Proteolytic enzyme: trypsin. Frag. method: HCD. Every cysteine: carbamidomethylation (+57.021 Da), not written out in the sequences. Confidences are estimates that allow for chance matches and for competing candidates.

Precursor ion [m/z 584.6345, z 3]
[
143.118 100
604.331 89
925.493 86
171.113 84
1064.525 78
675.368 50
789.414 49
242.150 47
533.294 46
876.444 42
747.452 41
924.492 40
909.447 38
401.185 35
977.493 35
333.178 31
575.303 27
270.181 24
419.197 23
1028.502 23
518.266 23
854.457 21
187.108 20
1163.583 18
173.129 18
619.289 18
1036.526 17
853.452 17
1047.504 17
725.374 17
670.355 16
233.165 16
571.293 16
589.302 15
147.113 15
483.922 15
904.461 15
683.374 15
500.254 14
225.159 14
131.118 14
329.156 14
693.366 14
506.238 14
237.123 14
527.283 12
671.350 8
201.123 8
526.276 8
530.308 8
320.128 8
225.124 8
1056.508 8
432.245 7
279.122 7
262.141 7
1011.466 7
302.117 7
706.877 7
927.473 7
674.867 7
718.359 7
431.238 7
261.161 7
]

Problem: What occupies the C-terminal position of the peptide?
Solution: Lysine, symbol K.

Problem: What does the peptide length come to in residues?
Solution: Peptide length = 18 residues.

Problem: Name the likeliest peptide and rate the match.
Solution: AVVSMTVSTSNAATVADK
Assignment confidence: 99%

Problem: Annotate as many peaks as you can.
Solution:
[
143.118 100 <a_2+>
604.331 89 <y_6+>
925.493 86 <?>
171.113 84 <b_2+>
1064.525 78 <y_11+>
675.368 50 <y_7+>
789.414 49 <y_8+>
242.150 47 <?>
533.294 46 <y_5+>
876.444 42 <b_9+>
747.452 41 <?>
924.492 40 <?>
909.447 38 <?>
401.185 35 <?>
977.493 35 <y_10+>
333.178 31 <y_3+>
575.303 27 <?>
270.181 24 <b_3+>
419.197 23 <internal VSMT>
1028.502 23 <?>
518.266 23 <?>
854.457 21 <?>
187.108 20 <internal VS>
1163.583 18 <y_12+>
173.129 18 <internal TV-CO>
619.289 18 <?>
1036.526 17 <?>
853.452 17 <?>
1047.504 17 <y_11-NH3+>
725.374 17 <?>
670.355 16 <b_7-H2O+>
233.165 16 <?>
571.293 16 <b_6-H2O+>
589.302 15 <b_6+>
147.113 15 <y_1+>
483.922 15 <?>
904.461 15 <?>
683.374 15 <?>
500.254 14 <?>
225.159 14 <?>
131.118 14 <?>
329.156 14 <?>
693.366 14 <?>
506.238 14 <?>
237.123 14 <?>
527.283 12 <?>
671.350 8 <?>
201.123 8 <internal TV>
526.276 8 <?>
530.308 8 <?>
320.128 8 <internal SMT>
225.124 8 <?>
1056.508 8 <?>
432.245 7 <y_4+>
279.122 7 <?>
262.141 7 <y_2+>
1011.466 7 <?>
302.117 7 <internal SMT-H2O>
706.877 7 <?>
927.473 7 <?>
674.867 7 <?>
718.359 7 <?>
431.238 7 <?>
261.161 7 <?>
]

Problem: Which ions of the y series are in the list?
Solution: y1, y2, y3, y4, y5, y6, y7, y8, y10, y11 and y12.